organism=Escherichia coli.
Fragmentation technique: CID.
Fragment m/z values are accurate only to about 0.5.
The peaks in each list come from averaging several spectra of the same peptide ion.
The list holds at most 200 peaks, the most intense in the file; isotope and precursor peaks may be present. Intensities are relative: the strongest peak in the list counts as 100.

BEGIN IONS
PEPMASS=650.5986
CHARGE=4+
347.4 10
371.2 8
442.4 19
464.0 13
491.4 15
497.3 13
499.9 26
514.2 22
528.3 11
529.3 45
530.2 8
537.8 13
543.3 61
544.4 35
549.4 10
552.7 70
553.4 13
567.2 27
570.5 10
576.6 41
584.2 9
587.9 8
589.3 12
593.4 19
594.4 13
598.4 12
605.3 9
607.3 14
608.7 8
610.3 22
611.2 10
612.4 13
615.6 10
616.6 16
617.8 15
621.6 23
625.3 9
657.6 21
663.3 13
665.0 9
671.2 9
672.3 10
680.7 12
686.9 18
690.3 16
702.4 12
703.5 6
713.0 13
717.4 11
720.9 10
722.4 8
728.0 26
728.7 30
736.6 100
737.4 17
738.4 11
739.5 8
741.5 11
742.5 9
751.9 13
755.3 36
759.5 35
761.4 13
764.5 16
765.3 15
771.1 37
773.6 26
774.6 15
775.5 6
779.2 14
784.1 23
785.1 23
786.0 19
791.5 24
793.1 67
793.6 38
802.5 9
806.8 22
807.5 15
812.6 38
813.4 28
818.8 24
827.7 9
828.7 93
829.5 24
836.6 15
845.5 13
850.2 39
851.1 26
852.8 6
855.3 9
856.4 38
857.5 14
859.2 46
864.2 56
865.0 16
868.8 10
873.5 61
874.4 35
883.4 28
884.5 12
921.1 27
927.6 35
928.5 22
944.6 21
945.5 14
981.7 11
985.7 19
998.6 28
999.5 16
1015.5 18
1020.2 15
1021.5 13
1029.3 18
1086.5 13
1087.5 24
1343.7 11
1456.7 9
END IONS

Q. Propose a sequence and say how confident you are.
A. GSQQLQLKPGESAFIAANESPVTVK (prob. 99%)

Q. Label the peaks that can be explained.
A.
543.3  y5
759.5  y7
873.5  y8
944.6  y9
1015.5  y10
717.4  y14^2
859.2  y17^2
514.2  b5
755.3  b7
883.4  b8
442.4  b8^2
736.6  b14^2
793.1  b15^2
828.7  b16^2
864.2  b17^2
921.1  b18^2
985.7  b19^2
1029.3  b20^2
371.2  y7-H2O^2
625.3  b6-NH3
874.4  y8+i
884.5  b8+i
945.5  y9+i

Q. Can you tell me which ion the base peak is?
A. The annotation at m/z 736.6 is b14^2, which stands for the first 14 residues (GSQQLQLKPGESAF), charge 2+.

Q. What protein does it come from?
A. Mannose-6-phosphate isomerase (manA, P00946), residues 355 to 379.

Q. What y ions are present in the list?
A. y5, y7, y8, y9, y10, y14 and y17.

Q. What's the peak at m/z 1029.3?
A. mz=1029.3; ion=b20^2; description=the first 20 residues (GSQQLQLKPGESAFIAANES), charge 2+